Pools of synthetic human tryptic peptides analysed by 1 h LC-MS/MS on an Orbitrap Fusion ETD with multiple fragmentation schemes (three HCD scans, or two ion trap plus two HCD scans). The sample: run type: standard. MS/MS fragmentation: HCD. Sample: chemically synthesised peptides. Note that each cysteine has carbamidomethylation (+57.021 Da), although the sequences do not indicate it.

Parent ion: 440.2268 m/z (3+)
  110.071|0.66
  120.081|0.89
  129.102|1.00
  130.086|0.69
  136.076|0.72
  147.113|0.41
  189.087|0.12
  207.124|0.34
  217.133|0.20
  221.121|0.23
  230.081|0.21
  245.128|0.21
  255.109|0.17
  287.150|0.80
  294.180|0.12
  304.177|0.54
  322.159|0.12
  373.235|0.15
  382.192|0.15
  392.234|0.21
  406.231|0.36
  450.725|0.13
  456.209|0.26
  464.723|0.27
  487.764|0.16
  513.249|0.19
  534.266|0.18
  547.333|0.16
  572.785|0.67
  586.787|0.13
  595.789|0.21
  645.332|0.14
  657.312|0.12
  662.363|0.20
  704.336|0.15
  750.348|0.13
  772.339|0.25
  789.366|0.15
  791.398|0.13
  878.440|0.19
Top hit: FRHSEDRPFK (firm)
Precursor mass error: +0.6 ppm
Bonds covered: 8 of 9
Observed mass: 1317.659 Da
Order not shown by the fragments: F1-R2
Interpreted peaks:
147.113  y1
294.180  y2
547.333  y4
662.363  y5
791.398  y6
878.440  y7
304.177  b2
221.121  b3²⁺
657.312  b5
772.339  b6
464.723  b7²⁺
513.249  b8²⁺
586.787  b9²⁺
129.102  y1-H2O
130.086  y1-NH3
645.332  y5-NH3
287.150  b2-NH3
456.209  b7-NH3²⁺
217.133  internal-PF-CO
245.128  internal-PF
110.071  Imm-H
120.081  Imm-F